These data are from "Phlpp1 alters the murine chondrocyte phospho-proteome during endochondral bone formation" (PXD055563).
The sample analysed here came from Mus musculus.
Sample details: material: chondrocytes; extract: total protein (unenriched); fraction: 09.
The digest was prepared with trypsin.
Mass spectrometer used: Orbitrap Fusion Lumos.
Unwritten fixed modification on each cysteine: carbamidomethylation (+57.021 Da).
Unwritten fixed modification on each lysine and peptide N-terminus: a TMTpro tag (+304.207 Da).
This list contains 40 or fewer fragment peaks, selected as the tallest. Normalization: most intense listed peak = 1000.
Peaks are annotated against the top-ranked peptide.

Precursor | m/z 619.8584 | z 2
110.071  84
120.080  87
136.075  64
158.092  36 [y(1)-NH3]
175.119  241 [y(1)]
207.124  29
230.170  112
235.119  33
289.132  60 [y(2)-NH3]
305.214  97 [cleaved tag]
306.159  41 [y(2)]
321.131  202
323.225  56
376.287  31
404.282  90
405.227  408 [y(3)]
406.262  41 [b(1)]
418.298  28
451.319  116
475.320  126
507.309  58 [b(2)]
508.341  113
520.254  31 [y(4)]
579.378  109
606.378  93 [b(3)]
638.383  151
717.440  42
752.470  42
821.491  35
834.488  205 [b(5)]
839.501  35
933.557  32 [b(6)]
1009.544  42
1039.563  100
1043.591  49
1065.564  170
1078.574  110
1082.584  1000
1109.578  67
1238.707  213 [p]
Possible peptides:
1. TTVLDVMR	high
Modified residues: only the fixed ones; Formula: C47[13C]7H96N12[15N]2O16S; Calculated mass: 1237.7025 Da; Intensity explained: 33%; Backbone bonds with an ion: 7 of 7; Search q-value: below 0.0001; Order not shown by the fragments: none